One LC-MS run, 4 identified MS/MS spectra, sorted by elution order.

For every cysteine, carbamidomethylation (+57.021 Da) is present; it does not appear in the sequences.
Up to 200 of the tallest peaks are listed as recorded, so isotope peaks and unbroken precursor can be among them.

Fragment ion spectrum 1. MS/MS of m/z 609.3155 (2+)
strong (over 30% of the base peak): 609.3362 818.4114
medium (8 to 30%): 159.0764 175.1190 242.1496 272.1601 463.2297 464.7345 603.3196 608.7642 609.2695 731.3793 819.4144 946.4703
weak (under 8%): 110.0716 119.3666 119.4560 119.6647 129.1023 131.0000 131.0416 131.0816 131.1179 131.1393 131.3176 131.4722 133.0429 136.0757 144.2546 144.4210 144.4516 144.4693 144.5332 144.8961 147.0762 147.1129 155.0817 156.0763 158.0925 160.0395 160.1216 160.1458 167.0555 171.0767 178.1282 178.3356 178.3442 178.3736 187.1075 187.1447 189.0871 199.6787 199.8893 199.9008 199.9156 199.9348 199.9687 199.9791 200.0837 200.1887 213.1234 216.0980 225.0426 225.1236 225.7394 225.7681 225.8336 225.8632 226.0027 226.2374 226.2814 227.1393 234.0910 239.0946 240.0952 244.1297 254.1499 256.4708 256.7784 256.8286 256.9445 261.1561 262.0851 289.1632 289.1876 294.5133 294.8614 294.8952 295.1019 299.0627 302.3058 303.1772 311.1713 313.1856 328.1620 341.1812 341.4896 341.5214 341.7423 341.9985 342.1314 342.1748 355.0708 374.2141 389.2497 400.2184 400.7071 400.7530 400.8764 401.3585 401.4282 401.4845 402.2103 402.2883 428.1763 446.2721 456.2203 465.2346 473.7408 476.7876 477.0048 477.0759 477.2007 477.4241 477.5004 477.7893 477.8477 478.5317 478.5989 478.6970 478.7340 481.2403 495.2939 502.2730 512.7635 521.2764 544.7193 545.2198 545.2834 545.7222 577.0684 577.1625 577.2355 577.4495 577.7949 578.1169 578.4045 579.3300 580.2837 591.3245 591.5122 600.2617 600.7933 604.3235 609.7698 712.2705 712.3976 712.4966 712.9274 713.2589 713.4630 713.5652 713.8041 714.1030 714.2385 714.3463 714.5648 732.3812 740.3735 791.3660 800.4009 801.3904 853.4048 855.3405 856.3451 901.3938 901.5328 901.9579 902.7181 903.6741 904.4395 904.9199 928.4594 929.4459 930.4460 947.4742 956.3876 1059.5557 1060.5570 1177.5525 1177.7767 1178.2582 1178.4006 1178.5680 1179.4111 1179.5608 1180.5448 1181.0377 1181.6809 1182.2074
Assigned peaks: y1 175.1190, y2 303.1772, y3 374.2141, y4 502.2730, y5 603.3196, y6 731.3793, y7 818.4114, y8 946.4703, y8++ 473.7408, y9 1059.5557, b2 159.0764, b3 272.1601, b4 400.2184, y1-NH3 158.0925, y6-NH3 714.3463, y7-H2O 800.4009, y7-NH3 801.3904, y7-H2O++ 400.7071, y8-H2O 928.4594, y8-NH3 929.4459, y8-H2O++ 464.7345, y9-H2O++ 521.2764, b3-H2O 254.1499, a2 131.0816, internal QS 216.0980, internal LQ 242.1496, internal ALQ 313.1856, internal QAQ 328.1620, y8-H2O++ iso1 465.2346, y5 iso1 604.3235, y6 iso1 732.3812, y7 iso1 819.4144, y8-NH3 iso1 930.4460, y8 iso1 947.4742, y9 iso1 1060.5570
Sequence: SALQSQTQAQR (prob. 0.99)
Molecular formula: C48H84N18O19
Intensity explained: 36%
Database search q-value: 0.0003
Protein match: Exosome complex protein (A0A0F7SW44)

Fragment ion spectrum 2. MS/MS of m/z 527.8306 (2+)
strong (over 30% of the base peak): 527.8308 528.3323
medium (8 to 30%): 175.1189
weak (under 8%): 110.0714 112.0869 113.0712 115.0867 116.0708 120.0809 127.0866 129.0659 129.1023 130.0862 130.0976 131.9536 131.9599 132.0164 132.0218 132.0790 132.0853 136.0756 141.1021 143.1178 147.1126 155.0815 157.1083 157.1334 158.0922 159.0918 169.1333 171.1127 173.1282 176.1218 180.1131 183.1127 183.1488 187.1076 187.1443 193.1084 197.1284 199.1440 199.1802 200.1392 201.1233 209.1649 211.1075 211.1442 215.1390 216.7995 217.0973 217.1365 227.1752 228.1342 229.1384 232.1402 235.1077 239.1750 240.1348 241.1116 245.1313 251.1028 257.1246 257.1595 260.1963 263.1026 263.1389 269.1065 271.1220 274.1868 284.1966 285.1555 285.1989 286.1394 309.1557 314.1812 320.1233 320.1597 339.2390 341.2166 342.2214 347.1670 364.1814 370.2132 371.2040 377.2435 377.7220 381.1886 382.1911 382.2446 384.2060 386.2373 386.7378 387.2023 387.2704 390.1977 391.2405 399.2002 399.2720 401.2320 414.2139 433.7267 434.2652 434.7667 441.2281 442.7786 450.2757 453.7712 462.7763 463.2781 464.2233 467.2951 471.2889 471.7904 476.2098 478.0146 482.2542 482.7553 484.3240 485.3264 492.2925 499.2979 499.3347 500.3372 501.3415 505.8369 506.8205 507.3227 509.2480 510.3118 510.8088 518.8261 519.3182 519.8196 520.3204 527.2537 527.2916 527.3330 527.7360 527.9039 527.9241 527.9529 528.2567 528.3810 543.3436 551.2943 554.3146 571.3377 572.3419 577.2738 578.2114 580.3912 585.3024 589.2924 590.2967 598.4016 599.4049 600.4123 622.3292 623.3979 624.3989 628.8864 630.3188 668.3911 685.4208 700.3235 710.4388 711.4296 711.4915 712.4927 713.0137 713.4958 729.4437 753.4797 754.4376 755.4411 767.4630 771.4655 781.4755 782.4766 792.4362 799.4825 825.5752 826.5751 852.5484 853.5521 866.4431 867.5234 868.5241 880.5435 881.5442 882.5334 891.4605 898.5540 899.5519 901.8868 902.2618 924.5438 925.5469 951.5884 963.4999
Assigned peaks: y1 175.1189, y2 274.1868, y3 387.2704, y4 484.3240, y6 771.4655, y6++ 386.2373, y7++ 442.7786, y8++ 471.2889, b2 171.1127, b3 284.1966, b5 571.3377, b6 668.3911, b7 781.4755, b7++ 391.2405, b8 880.5435, y1-H2O 157.1083, y1-NH3 158.0922, y2-NH3 257.1595, y4-NH3 467.2951, y5-NH3 623.3979, y6-NH3 754.4376, y6-NH3++ 377.7220, y7-NH3 867.5234, y7-NH3++ 434.2652, y8-NH3 924.5438, y8-NH3++ 462.7763, b5-NH3 554.3146, a2 143.1178, a5 543.3436, a7 753.4797, a8 852.5484, precursor-H2O++ 518.8261, precursor-NH3++ 519.3182, precursor++ 527.8308, internal PL-CO 183.1488, internal PL 211.1442, internal LM-CO 217.1365, internal LM 245.1313, internal LMR 401.2320, immonium R-NH3 112.0869, y1 iso1 176.1218, b3 iso1 285.1989, y6++ iso1 386.7378, y7-NH3++ iso1 434.7667, y8-NH3++ iso1 463.2781, y8++ iso1 471.7904, y4 iso1 485.3264, precursor-NH3++ iso1 519.8196, precursor-NH3++ iso2 520.3204, b5 iso1 572.3419, y5-NH3 iso1 624.3989, y6-NH3 iso1 755.4411, b7 iso1 782.4766, a8 iso1 853.5521, y7-NH3 iso1 868.5241, b8 iso1 881.5442, y8-NH3 iso1 925.5469
Sequence: LGLMRPLVR (prob. 0.99)
Molecular formula: C47H87N15O10S
Intensity explained: 64%
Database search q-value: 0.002
Protein match: Elongation factor 3 (A0A0F7SH72)
Probably mixed in: LNILVPVKR, 2+, precursor 526.35. Ions: b2 228.1342, b3 341.2166, y4 499.3347, y5 598.4016, y6 711.4915

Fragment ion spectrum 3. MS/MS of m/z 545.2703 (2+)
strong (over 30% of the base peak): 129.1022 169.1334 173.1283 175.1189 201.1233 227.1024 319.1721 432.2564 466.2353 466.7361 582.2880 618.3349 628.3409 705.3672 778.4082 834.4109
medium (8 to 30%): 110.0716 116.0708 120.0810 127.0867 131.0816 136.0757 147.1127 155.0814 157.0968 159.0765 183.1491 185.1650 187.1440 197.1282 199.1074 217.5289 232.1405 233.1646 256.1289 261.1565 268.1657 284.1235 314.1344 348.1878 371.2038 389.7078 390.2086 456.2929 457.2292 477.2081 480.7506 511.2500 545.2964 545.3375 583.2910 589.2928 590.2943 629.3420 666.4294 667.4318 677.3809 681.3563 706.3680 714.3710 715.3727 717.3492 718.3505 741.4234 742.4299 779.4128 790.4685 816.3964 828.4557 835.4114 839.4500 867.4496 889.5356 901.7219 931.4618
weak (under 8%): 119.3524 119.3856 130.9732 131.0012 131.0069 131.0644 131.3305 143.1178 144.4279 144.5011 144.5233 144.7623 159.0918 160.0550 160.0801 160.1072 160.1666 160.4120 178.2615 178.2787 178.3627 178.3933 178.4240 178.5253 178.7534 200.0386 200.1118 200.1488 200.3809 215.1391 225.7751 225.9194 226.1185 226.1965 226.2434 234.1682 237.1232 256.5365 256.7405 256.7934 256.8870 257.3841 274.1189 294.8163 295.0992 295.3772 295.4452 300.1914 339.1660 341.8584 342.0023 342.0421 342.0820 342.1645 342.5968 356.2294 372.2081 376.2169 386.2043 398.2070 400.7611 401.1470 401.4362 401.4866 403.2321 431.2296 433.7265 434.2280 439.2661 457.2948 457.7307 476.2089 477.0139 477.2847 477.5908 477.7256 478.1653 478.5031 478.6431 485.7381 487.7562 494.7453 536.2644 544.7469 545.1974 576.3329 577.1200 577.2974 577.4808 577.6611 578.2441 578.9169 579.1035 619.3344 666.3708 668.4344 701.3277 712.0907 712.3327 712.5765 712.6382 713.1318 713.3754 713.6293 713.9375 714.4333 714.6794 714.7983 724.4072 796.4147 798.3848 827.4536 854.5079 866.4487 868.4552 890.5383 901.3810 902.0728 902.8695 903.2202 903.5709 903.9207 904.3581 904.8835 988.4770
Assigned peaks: y1 175.1189, y3 319.1721, y4 432.2564, y5 618.3349, y6 705.3672, y7 834.4109, y8 931.4618, y8++ 466.2353, y9 988.4770, y9++ 494.7453, b2 159.0765, b3 256.1289, y7-H2O 816.3964, y8-H2O++ 457.2292, y9-H2O++ 485.7381, a2 131.0816, precursor-H2O++ 536.2644, internal GPE 284.1235, internal PES 314.1344, immonium W 159.0918, y8-H2O++ iso1 457.7307, y8++ iso1 466.7361, y5 iso1 619.3344, y6 iso1 706.3680, y7 iso1 835.4114
Sequence: TGPESWLGSR (prob. 0.99)
Molecular formula: C47H72N14O16
Intensity explained: 27%
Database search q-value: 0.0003
Protein match: Iron/ascorbate family oxidoreductases (A0A0F7SU30)

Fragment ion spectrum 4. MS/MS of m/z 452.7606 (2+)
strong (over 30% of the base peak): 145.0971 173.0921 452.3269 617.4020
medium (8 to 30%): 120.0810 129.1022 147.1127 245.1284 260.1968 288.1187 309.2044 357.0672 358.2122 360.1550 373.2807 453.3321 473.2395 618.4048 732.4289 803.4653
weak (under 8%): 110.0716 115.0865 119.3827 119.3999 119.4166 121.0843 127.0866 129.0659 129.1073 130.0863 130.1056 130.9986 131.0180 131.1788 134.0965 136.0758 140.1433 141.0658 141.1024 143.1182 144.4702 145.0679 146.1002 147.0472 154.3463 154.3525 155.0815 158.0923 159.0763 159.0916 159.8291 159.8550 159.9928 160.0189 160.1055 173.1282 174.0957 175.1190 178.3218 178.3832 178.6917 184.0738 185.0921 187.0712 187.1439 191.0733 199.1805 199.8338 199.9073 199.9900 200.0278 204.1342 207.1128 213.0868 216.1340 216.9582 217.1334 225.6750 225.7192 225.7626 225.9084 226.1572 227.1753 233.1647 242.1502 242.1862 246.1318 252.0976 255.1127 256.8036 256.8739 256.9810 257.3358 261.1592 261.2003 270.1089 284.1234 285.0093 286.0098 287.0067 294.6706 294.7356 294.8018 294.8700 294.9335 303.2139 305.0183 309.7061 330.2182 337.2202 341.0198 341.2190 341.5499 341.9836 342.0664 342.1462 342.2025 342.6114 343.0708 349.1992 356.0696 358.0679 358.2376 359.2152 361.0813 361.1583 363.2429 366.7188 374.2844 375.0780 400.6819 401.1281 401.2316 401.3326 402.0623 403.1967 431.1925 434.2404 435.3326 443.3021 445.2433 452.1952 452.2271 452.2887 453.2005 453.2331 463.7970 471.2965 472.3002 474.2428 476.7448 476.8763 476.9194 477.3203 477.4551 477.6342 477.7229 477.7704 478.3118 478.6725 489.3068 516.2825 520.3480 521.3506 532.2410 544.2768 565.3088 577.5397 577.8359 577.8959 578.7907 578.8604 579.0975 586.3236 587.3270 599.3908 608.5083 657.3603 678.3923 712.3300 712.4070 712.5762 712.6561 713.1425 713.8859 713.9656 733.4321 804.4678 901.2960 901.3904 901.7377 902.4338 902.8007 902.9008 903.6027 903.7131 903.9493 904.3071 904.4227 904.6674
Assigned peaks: y1 147.1127, y2 260.1968, y3 373.2807, y4 520.3480, y5 617.4020, y5++ 309.2044, y6 732.4289, y6++ 366.7188, y7 803.4653, b2 173.0921, b3 288.1187, b5 532.2410, y1-H2O 129.1022, y1-NH3 130.0863, y2-H2O 242.1862, b2-H2O 155.0815, b3-H2O 270.1089, a2 145.0971, internal AD-CO 159.0763, internal DP-CO 185.0921, internal AD 187.0712, internal IL-CO 199.1805, internal DP 213.0868, internal PF-CO 217.1334, internal IL 227.1753, internal FI-CO 233.1647, internal PF 245.1284, internal FI 261.1592, internal ADP 284.1234, internal PFI 358.2122, internal DPF 360.1550, internal ADPF 431.1925, internal PFIL 471.2965, internal DPFI 473.2395, immonium F 120.0810, immonium F iso1 121.0843, y1-H2O iso1 130.1056, a2 iso1 146.1002, b2 iso1 174.0957, internal PF iso1 246.1318, y2 iso1 261.2003, y5++ iso1 309.7061, internal PFI iso1 359.2152, internal DPF iso1 361.1583, y3 iso1 374.2844, internal PFIL iso1 472.3002, internal DPFI iso1 474.2428, y4 iso1 521.3506, y5 iso1 618.4048, y6 iso1 733.4321, y7 iso1 804.4678
Sequence: TADPFILK (prob. 0.99)
Molecular formula: C43H69N9O12
Intensity explained: 63%
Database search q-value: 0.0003
Protein match: FOG: RCC1 domain (A0A0F7SFM5)

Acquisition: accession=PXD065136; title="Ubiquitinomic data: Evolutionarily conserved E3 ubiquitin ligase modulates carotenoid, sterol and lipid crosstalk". Sample source (organism): Phaffia rhodozyma. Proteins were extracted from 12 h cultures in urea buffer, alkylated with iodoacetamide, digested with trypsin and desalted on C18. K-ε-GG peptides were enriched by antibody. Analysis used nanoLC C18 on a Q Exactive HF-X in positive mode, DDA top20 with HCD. Conditions of this sample: strain: CBS 6938; material: cells; time: 12 h culture; extract: K-ε-GG ubiquitin remnant peptide enrichment. Digestion: trypsin. The measurements used Q Exactive HF-X as the mass spectrometer and HCD for fragmentation.